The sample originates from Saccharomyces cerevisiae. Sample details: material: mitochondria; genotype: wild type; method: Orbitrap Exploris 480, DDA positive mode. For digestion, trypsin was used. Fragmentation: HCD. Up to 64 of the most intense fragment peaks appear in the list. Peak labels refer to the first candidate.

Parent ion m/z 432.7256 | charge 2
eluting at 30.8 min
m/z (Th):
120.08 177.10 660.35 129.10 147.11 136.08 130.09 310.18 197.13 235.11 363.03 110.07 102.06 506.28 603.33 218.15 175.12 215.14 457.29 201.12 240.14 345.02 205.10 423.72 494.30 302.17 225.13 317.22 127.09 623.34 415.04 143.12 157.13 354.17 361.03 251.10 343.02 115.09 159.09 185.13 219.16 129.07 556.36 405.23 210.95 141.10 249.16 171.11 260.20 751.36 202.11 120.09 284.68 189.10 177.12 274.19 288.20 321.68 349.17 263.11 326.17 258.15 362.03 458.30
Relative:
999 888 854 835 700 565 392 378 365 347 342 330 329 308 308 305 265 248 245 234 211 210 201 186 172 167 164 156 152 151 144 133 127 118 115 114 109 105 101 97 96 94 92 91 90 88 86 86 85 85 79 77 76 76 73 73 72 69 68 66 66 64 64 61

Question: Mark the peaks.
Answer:
mz,ion
120.08,imm. F
177.10,a2
660.35,y6
506.28,y4
603.33,y5
175.12,y1
205.10,b2
423.72,prec-H2O++
302.17,y5++
405.23,y3
274.19,y2
321.68,y6-H2O++

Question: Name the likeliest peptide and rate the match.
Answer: GFGPTMVR (confidence 99%)

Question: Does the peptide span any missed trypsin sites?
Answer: None present.

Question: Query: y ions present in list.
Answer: y1, y2, y3, y4, y5 and y6.

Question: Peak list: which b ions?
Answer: b2.